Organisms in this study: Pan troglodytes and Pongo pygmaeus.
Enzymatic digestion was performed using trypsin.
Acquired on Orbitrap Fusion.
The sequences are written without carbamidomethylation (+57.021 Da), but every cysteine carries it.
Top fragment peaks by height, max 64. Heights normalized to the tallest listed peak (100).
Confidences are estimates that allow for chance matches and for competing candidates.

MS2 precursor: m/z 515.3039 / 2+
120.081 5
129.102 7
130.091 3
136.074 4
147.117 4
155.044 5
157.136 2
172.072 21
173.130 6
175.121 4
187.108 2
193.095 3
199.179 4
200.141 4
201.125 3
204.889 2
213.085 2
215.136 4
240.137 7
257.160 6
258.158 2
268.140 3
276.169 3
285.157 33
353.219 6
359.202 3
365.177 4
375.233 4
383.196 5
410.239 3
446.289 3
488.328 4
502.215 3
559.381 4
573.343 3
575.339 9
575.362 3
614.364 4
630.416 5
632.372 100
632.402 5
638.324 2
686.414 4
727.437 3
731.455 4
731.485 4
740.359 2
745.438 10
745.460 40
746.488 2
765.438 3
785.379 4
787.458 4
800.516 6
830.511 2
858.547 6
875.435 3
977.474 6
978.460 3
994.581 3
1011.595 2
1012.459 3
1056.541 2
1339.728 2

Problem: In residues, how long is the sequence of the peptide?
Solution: 10 residues.

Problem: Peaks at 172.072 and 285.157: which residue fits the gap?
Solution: A residue mass of 113.084, that of leucine or isoleucine (L/I), matches the observed gap of 113.085.

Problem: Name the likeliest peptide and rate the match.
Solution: GNLLGSLVTR - 99%

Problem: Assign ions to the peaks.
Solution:
155.04 b2-NH3
172.07 b2
173.13 SL-CO internal
175.12 y1
201.13 SL internal
257.16 a3
258.16 y2-H2O
276.17 y2
285.16 b3
375.23 y3
488.33 y4
575.36 y5
614.36 y6-H2O
632.37 y6
727.44 y7-H2O
745.46 y7
858.55 y8

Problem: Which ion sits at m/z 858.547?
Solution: m/z 858.547 = y8; the last 8 residues (LLGSLVTR), charge 1+.